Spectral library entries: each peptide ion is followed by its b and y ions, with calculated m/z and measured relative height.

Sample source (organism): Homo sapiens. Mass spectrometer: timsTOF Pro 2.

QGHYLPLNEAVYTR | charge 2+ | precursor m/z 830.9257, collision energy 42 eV
486.210 714 b4
599.294 461 b5
738.378 999 y6
852.421 99 y7
965.505 571 y8
1062.558 670 y9
1175.642 252 y10

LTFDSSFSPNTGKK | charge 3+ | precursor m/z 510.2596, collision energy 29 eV
322.690 232 y6^2+
332.229 134 y3
366.206 48 y7^2+
433.277 91 y4
439.740 173 y8^2+
477.234 137 b4
483.256 189 y9^2+
526.772 130 y10^2+
547.320 321 y5
564.266 125 b5
584.286 150 y11^2+
644.373 999 y6
651.298 173 b6
657.820 599 y12^2+
708.344 344 y13^2+
731.405 551 y7
798.367 141 b7
878.473 300 y8
885.399 173 b8
965.505 289 y9
1052.537 469 y10
1167.564 294 y11

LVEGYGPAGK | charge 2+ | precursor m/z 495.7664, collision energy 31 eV
275.171 387 y3
372.224 376 y4
429.246 292 y5
592.309 393 y6
619.309 163 b6
649.330 421 y7
778.373 999 y8
844.420 393 b9
877.441 213 y9

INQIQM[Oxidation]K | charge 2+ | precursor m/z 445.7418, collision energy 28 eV
294.148 631 y2
356.193 999 b3
422.207 471 y3
535.291 839 y4
663.349 942 y5
744.371 320 b6
777.392 603 y6

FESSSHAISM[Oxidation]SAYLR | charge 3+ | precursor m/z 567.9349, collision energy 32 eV
277.118 702 b2
451.266 379 y3
609.336 373 y5
669.827 607 y12^2+
713.343 999 y13^2+
756.371 436 y6
777.865 379 y14^2+
843.403 133 y7
859.394 228 b8
956.487 253 y8
1027.524 752 y9
1164.583 354 y10

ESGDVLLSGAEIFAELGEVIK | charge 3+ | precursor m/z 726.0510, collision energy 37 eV
359.265 733 y3
787.456 284 y7
858.493 999 y8
929.457 257 b10
1005.562 321 y9
1058.500 183 b11

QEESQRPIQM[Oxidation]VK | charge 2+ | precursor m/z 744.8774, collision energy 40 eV
387.151 911 b3
393.217 582 y3
474.183 692 b4
521.275 999 y4
731.412 692 y6
758.343 307 b6
887.513 494 y7
968.480 801 b8
1096.538 714 b9
1102.604 516 y9
1243.574 637 b10
1342.642 99 b11

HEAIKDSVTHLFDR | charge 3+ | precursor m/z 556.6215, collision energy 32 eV
267.109 200 b2
290.146 136 y2
338.146 305 b3
344.182 207 y5^2+
347.680 125 b6^2+
391.196 155 b7^2+
394.706 221 y6^2+
437.214 310 y3
440.730 253 b8^2+
444.240 188 y7^2+
451.230 200 b4
487.756 192 y8^2+
491.254 122 b9^2+
545.270 120 y9^2+
550.298 398 y4
559.783 180 b10^2+
579.325 129 b5
609.317 199 y10^2+
616.325 286 b11^2+
665.859 200 y11^2+
687.357 999 y5
689.859 42 b12^2+
694.352 246 b6
701.378 345 y12^2+
747.373 127 b13^2+
765.899 307 y13^2+
781.384 194 b7
788.405 293 y6
880.452 94 b8
887.473 152 y7
974.505 267 y8
981.500 75 b9
1089.532 188 y9
1118.559 71 b10
1217.627 155 y10

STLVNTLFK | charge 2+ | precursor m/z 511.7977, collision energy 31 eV
294.181 224 y2
302.171 236 b3
407.265 369 y3
508.313 162 y4
616.330 352 b6
622.356 580 y5
721.424 580 y6
834.508 999 y7

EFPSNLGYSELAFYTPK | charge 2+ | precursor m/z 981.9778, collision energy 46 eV
345.213 705 y3
374.171 576 b3
508.277 858 y4
688.330 235 b6
726.382 999 y6
745.352 729 b7
1055.541 928 y9
1218.604 611 y10
1275.626 353 y11
1589.785 811 y14

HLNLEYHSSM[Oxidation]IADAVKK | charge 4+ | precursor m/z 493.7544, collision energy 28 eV
251.150 316 b2
275.208 278 y2
316.192 565 y6^2+
365.193 382 b3
374.276 320 y3
445.313 42 y4
454.225 335 b7^2+
478.277 358 b4
497.741 391 b8^2+
533.284 636 y10^2+
541.257 320 b9^2+
560.340 999 y5
607.320 410 b5
614.774 349 b10^2+
631.377 556 y6
671.316 193 b11^2+
683.345 344 y12^2+
706.835 372 b12^2+
744.461 250 y7
770.383 325 b6
804.409 339 y14^2+
907.442 90 b7
1202.620 231 y11
1228.542 113 b10

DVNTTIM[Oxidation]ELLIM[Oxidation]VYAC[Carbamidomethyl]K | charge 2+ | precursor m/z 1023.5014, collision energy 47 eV
531.241 369 b5
644.325 999 b6
1126.600 676 y9
1255.642 630 y10
1259.655 323 b11
1402.678 692 y11

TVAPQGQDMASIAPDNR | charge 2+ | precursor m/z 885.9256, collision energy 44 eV
497.272 350 b5
501.242 357 y4
572.279 284 y5
685.363 496 y6
772.395 489 y7
928.419 999 b9
974.472 175 y9
1089.499 292 y10